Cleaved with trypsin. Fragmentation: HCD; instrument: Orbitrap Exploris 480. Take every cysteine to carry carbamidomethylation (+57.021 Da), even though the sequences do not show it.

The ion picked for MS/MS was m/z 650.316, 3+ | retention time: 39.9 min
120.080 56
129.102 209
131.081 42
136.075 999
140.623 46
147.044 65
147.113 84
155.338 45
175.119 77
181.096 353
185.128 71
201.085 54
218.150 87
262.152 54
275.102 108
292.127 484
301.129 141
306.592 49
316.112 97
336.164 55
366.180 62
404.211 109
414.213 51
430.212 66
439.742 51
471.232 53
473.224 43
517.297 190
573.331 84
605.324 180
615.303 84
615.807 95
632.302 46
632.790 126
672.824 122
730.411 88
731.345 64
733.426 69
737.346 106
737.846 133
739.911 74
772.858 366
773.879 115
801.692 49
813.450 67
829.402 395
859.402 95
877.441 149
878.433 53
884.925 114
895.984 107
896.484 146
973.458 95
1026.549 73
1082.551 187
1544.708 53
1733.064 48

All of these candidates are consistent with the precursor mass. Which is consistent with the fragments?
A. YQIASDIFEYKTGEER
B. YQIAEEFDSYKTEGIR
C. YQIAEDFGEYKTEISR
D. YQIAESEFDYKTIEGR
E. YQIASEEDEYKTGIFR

C, that is, YQIAEDFGEYKTEISR.

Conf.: confident, 99%
Peak identities:
175.12 → y1
262.15 → y2
605.32 → y5
733.43 → y6
896.48 → y7
1082.55 → y9
615.30 → y10^2
672.82 → y11^2
737.35 → y12^2
1544.71 → y13
772.86 → y13^2
829.40 → y14^2
292.13 → b2
439.74 → y7-18^2
884.93 → y15-17^2
275.10 → b2-17
185.13 → int IA
201.09 → int AE
316.11 → int AED
120.08 → imm(F)
136.08 → imm(Y)
615.81 → y10^2+i
737.85 → y12^2+i